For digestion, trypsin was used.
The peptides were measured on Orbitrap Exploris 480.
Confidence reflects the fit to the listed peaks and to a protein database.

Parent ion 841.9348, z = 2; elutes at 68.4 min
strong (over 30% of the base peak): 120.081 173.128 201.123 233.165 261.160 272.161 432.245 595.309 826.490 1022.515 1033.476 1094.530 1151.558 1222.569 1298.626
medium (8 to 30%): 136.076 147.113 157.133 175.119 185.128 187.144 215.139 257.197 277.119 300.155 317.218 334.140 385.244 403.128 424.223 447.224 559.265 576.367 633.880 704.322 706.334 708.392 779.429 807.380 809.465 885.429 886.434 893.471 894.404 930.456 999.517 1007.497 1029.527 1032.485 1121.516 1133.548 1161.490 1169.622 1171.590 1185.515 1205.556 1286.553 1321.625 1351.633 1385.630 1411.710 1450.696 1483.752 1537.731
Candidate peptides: {"SIALFEENAIYN(+0.98)GLK": 0.99}
Modified residues: deamidation on N12
Calculated mass: 1681.8563 Da
Precursor mass error: -0.7 ppm
Bond coverage: 12 of 14
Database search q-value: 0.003
Neutral mass: 1681.855 Da
Order taken from the database: S1-I2, G13-L14
Ion assignments:
| m/z | ion |
|---|---|
| 120.081 | F immonium |
| 136.076 | Y immonium |
| 147.113 | y_1 |
| 157.133 | internal-IA-CO |
| 173.128 | a_2 |
| 185.128 | internal-IA |
| 201.123 | b_2 |
| 233.165 | internal-LF-CO |
| 261.160 | internal-LF |
| 272.161 | b_3 |
| 277.119 | internal-FE |
| 317.218 | y_3 |
| 385.244 | b_4 |
| 432.245 | y_4 |
| 595.309 | y_5 |
| 708.392 | y_6 |
| 779.429 | y_7 |
| 886.434 | b_8-H2O |
| 893.471 | y_8 |
| 1022.515 | y_9 |
| 1133.548 | y_10-H2O |
| 1151.558 | y_10 |
| 1298.626 | y_11 |
| 1411.710 | y_12 |